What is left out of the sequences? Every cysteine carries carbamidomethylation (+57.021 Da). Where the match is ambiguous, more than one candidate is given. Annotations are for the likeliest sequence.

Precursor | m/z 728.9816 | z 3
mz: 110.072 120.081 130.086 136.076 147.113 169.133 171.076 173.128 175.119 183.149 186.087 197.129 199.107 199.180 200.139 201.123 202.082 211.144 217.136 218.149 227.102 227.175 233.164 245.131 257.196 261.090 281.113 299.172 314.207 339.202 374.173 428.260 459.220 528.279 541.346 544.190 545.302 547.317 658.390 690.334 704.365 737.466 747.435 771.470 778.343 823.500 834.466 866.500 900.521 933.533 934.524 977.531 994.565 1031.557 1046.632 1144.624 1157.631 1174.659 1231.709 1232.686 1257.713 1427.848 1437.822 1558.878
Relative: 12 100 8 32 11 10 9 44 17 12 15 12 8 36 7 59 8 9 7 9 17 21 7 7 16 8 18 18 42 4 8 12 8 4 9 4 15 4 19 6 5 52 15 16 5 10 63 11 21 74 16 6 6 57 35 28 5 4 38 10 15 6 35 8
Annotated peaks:
281.113,y_2 +FD
257.196,b_2 +KK
120.081,imm F
Peptide: KKEEPEPESDDDMGFGLFD
Match probability: 0.60
Neutral mass: 2183.923 Da

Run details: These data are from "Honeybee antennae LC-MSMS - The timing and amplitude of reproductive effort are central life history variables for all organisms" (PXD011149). The material is from Apis mellifera. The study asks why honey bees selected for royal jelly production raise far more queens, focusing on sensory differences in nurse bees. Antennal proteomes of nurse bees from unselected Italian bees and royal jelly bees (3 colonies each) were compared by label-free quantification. Proteins were proteolysed with trypsin. The peptides were measured on Q Exactive.